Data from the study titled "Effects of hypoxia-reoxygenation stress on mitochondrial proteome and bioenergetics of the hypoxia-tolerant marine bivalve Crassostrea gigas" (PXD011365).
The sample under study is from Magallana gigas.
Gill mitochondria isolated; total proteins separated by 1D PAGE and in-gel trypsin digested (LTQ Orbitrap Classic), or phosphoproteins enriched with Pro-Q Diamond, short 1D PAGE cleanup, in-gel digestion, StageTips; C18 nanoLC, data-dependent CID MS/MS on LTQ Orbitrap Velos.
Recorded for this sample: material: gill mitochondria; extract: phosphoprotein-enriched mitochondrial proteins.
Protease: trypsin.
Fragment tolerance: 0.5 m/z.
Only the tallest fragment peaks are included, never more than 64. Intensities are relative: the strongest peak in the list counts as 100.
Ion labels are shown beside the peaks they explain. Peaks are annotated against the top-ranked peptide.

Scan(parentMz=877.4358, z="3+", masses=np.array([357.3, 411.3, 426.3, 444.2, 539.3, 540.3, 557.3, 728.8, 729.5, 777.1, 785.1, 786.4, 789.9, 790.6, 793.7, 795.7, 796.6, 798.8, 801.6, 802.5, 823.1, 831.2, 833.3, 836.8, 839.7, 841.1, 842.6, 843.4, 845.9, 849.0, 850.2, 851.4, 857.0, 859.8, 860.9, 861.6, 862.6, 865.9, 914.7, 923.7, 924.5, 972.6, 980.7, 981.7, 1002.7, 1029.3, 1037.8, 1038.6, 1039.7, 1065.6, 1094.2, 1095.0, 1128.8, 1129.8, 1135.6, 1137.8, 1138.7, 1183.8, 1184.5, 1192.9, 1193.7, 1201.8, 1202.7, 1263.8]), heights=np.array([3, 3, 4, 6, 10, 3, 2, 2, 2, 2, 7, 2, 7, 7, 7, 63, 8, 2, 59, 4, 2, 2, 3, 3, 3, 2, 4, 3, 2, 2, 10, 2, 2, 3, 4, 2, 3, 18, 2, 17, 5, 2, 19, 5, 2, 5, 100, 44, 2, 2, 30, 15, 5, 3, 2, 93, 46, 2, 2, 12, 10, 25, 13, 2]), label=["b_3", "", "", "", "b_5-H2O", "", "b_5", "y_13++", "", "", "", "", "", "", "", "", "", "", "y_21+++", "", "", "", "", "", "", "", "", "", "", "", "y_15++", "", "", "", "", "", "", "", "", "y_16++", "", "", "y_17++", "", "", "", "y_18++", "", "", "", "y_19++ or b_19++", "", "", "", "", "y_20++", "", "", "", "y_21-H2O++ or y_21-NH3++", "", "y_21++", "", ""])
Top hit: DIQSLNNFIEEQLSNSPEKPEAK, confident, 99%
PTMs: none
Formula: C113H180N30O42
Calculated monoisotopic mass: 2629.2871 Da
Precursor error: -0.6 ppm
Explained intensity: 52%
Observed mass: 2629.286 Da